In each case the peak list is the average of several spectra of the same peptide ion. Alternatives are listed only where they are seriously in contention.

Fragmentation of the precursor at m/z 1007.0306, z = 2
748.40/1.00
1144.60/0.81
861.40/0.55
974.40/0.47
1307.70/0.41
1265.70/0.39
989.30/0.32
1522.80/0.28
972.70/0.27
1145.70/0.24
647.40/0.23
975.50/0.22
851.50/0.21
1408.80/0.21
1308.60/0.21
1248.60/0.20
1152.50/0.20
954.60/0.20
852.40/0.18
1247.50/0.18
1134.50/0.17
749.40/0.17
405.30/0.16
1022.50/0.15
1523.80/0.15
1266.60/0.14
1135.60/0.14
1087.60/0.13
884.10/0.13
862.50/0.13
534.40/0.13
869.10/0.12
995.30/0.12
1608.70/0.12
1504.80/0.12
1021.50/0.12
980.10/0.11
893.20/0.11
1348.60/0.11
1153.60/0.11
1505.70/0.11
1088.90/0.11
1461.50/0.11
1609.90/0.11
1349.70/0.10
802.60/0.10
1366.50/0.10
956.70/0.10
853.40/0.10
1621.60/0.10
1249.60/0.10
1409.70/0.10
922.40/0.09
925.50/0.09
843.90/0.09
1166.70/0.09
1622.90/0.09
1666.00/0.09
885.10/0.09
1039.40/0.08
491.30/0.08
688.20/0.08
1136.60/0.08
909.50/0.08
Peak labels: 405.30 y4+ | 647.40 y6+ | 748.40 y7+ | 861.40 y8+ | 974.40 y9+ | 1087.60 y10+ | 1144.60 y11+ | 1307.70 y12+ | 1408.80 y13+ | 1522.80 y14+ | 893.20 y16++ | 491.30 b4+ | 1039.40 b9+ | 1152.50 b10+ | 1265.70 b11+ | 1608.70 b14+ | 1666.00 b15+ | 1504.80 y14-H2O+ | 1021.50 b9-H2O+ | 1022.50 b9-NH3+ | 1134.50 b10-H2O+ | 1248.60 b11-NH3+ | 749.40 y7+ isotope | 862.50 y8+ isotope | 975.50 y9+ isotope | 1145.70 y11+ isotope | 1153.60 b10+ isotope | 1249.60 b11-NH3+ isotope | 1266.60 b11+ isotope | 1308.60 y12+ isotope | 1409.70 y13+ isotope | 1505.70 y14-H2O+ isotope | 1523.80 y14+ isotope
First choice: VEYVNTYGLLITLEGSNK - 99%
Calculated mass: 2012.0466 Da
Explained intensity: 66%
Cleavages seen: 12 of 17
Protein: Uncharacterized carboxypeptidase C24C9.08 (SPAC24C9.08, O13968)
Protein positions: 170-187
Taxon: Schizosaccharomyces pombe
Order not fixed by the main ion series: V1-E2, Y3-V4, L13-E14, S16-K18

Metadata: Organism(s): Schizosaccharomyces pombe. The spectra were recorded with CID fragmentation. Fragment m/z values are accurate only to about 0.5.